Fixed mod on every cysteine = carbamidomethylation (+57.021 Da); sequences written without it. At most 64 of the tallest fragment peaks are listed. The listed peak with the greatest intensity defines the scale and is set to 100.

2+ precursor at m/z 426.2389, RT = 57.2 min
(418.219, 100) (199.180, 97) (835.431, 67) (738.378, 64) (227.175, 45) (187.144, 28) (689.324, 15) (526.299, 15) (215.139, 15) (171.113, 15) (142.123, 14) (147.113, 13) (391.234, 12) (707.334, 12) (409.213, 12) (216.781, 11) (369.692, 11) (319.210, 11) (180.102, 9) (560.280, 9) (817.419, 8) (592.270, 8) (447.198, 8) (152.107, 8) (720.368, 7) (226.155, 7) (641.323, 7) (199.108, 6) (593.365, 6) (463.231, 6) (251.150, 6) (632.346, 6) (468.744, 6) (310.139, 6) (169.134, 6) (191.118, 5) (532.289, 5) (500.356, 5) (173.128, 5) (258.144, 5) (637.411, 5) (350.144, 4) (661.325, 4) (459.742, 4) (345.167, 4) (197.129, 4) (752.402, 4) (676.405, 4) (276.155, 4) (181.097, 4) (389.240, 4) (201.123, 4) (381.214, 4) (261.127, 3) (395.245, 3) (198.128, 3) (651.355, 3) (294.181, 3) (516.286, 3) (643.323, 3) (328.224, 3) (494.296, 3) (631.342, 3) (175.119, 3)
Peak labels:
mz,ion
391.23,y3
173.13,a2
752.40,y6
201.12,b2
651.36,y5
294.18,y2
494.30,b5-CH4SO
Proposed peptide: VTM(+15.99)IPKF
Confidence: fairly confident, 90%
Modified residues: oxidation on M3 | Monoisotopic mass: 850.4623 Da | Precursor error: +1.2 ppm | Bonds covered: 4 of 6 | Organism: Bos taurus | Observed mass: 850.463 Da
Another precursor seems to contribute: ILLTPPDHLEK [z=3] - y1 147.11, b2 227.18, y2 276.16, y3 389.24, y4 526.30, y5 641.32, y6 738.38, y7 835.43

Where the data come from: The sample originates from Bos taurus. The sample: material: testes parenchyma. Proteins were digested with trypsin. Instrument: Q Exactive, HCD.